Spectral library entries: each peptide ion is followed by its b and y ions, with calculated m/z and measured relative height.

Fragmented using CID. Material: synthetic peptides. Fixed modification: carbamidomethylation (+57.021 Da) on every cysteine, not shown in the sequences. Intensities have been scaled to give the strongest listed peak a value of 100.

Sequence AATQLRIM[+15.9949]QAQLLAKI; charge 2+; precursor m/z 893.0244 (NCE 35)
260.197 / 5 <y2>; 331.234 / 11 <y3>; 372.188 / 1 <b4>; 442.782 / 1 <y8^2>; 444.318 / 8 <y4>;
485.272 / 5 <b5>; 515.279 / 6 <b9^2>; 550.798 / 13 <b10^2>; 557.402 / 11 <y5>; 614.827 / 45 <b11^2>;
641.373 / 17 <b6>; 650.892 / 7 <y11^2>; 671.369 / 100 <b12^2>; 685.461 / 6 <y6>; 707.434 / 3 <y12^2>;
727.911 / 41 <b13^2>; 754.457 / 34 <b7>; 756.498 / 7 <y7>; 763.430 / 18 <b14^2>; 771.463 / 4 <y13^2>;
821.987 / 8 <y14^2>; 827.477 / 19 <b15^2>; 857.506 / 8 <y15^2>; 884.556 / 9 <y8>; 901.492 / 12 <b8>;
1029.551 / 15 <b9>; 1031.592 / 4 <y9>; 1100.588 / 23 <b10>; 1144.676 / 3 <y10>; 1228.647 / 30 <b11>;
1300.777 / 5 <y11>; 1341.731 / 34 <b12>; 1454.815 / 49 <b13>; 1525.852 / 56 <b14>

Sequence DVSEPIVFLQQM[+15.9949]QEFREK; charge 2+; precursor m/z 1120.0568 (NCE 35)
432.257 / 4 <y3>; 579.325 / 17 <y4>; 641.314 / 4 <b6>; 708.367 / 8 <y5>; 740.383 / 8 <b7>;
750.369 / 4 <y11^2>; 799.903 / 12 <y12^2>; 836.426 / 8 <y6>; 887.451 / 8 <b8>; 904.972 / 100 <y14^2>;
969.493 / 12 <y15^2>; 982.483 / 8 <b16^2>; 983.461 / 17 <y7>; 1000.535 / 8 <b9>; 1013.009 / 25 <y16^2>;
1062.543 / 71 <y17^2>; 1111.520 / 17 <y8>; 1239.579 / 25 <y9>; 1352.663 / 25 <y10>; 1499.731 / 42 <y11>;
1598.800 / 17 <y12>; 1808.936 / 8 <y14>

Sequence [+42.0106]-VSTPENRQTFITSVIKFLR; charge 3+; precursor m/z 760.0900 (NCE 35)
288.203 / 5 <y2>; 330.166 / 1 <b3>; 338.729 / 2 <y5^2>; 388.263 / 2 <y6^2>; 431.779 / 5 <y7^2>;
435.271 / 12 <y3>; 482.303 / 12 <y8^2>; 528.259 / 6 <b9^2>; 538.845 / 3 <y9^2>; 563.366 / 17 <y4>;
601.794 / 3 <b10^2>; 612.379 / 4 <y10^2>; 658.336 / 8 <b11^2>; 662.903 / 1 <y11^2>; 670.304 / 4 <b6>;
676.450 / 31 <y5>; 708.859 / 10 <b12^2>; 726.932 / 3 <y12^2>; 752.376 / 1 <b13^2>; 775.519 / 12 <y6>;
826.405 / 3 <b7>; 858.452 / 1 <b15^2>; 862.004 / 6 <y14^2>; 862.551 / 25 <y7>; 926.526 / 3 <y15^2>;
954.464 / 4 <b8>; 963.599 / 34 <y8>; 975.052 / 100 <y16^2>; 996.033 / 3 <b17^2>; 1025.576 / 8 <y17^2>;
1052.575 / 4 <b18^2>; 1055.512 / 9 <b9>; 1069.092 / 28 <y18^2>; 1076.683 / 9 <y9>; 1202.580 / 14 <b10>;
1223.751 / 3 <y10>; 1315.664 / 5 <b11>; 1416.712 / 2 <b12>; 1602.812 / 2 <b14>

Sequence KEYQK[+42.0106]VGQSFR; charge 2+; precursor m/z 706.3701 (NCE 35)
258.145 / 8 <b2>; 322.187 / 5 <y2>; 360.190 / 1 <b5^2>; 409.219 / 22 <y3>; 409.724 / 4 <b6^2>;
421.208 / 9 <b3>; 432.240 / 1 <y7^2>; 438.235 / 7 <b7^2>; 496.270 / 7 <y8^2>; 502.264 / 3 <b8^2>;
537.278 / 51 <y4>; 549.267 / 5 <b4>; 577.801 / 18 <y9^2>; 594.299 / 100 <y5>; 619.314 / 3 <b10^2>;
642.323 / 6 <y10^2>; 693.368 / 57 <y6>; 719.372 / 10 <b5>; 818.441 / 30 <b6>; 863.473 / 49 <y7>;
875.462 / 18 <b7>; 991.532 / 33 <y8>; 1003.521 / 10 <b8>; 1090.553 / 4 <b9>; 1154.595 / 66 <y9>;
1237.621 / 6 <b10>; 1283.638 / 58 <y10>

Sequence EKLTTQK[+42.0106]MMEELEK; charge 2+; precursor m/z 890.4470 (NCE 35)
258.145 / 5 <b2>; 276.155 / 4 <y2>; 371.229 / 24 <b3>; 389.239 / 17 <y3>; 436.248 / 6 <b7^2>;
455.206 / 4 <y7^2>; 472.277 / 15 <b4>; 518.282 / 24 <y4>; 540.259 / 1 <y8^2>; 567.288 / 2 <b9^2>;
573.324 / 5 <b5>; 604.289 / 2 <y9^2>; 631.810 / 7 <b10^2>; 647.325 / 27 <y5>; 654.812 / 5 <y10^2>;
696.331 / 5 <b11^2>; 701.383 / 11 <b6>; 705.336 / 8 <y11^2>; 752.873 / 20 <b12^2>; 761.878 / 11 <y12^2>;
778.365 / 37 <y6>; 817.394 / 13 <b13^2>; 825.926 / 28 <y13^2>; 871.488 / 17 <b7>; 909.406 / 57 <y7>;
1002.529 / 11 <b8>; 1079.511 / 64 <y8>; 1133.569 / 8 <b9>; 1207.570 / 37 <y9>; 1262.612 / 18 <b10>;
1308.617 / 64 <y10>; 1391.655 / 23 <b11>; 1409.665 / 100 <y11>; 1504.739 / 19 <b12>; 1522.749 / 52 <y12>;
1633.781 / 20 <b13>

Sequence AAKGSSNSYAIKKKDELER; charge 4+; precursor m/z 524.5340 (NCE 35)
175.119 / 3 <y1>; 271.176 / 2 <b3>; 273.648 / 1 <y4^2>; 304.162 / 2 <y2>; 308.656 / 2 <b7^2>;
328.198 / 2 <b4>; 352.172 / 3 <b8^2>; 386.900 / 8 <y9^3>; 393.544 / 1 <b12^3>; 395.209 / 6 <y6^2>;
410.579 / 18 <y10^3>; 415.230 / 3 <b5>; 417.246 / 6 <y3>; 433.704 / 2 <b9^2>; 459.256 / 11 <y7^2>;
464.933 / 18 <y11^3>; 469.222 / 2 <b10^2>; 478.940 / 17 <b14^3>; 493.944 / 21 <y12^3>; 502.262 / 8 <b6>;
517.283 / 3 <b15^3>; 531.958 / 2 <y13^3>; 546.288 / 14 <y4>; 560.297 / 3 <b16^3>; 560.969 / 12 <y14^3>;
579.846 / 39 <y9^2>; 589.812 / 10 <b12^2>; 597.992 / 3 <b17^3>; 608.987 / 31 <y16^3>; 615.364 / 100 <y10^2>;
616.305 / 28 <b7>; 641.006 / 11 <b18^3>; 651.685 / 47 <y17^3>; 653.859 / 2 <b13^2>; 661.315 / 17 <y5>;
675.364 / 5 <y18^3>; 696.896 / 39 <y11^2>; 703.337 / 11 <b8>; 717.907 / 1 <b14^2>; 740.412 / 20 <y12^2>;
775.420 / 1 <b15^2>; 789.410 / 10 <y6>; 797.433 / 5 <y13^2>; 840.949 / 4 <y14^2>; 866.400 / 2 <b9>;
912.976 / 3 <y16^2>; 917.505 / 5 <y7>; 937.437 / 2 <b10>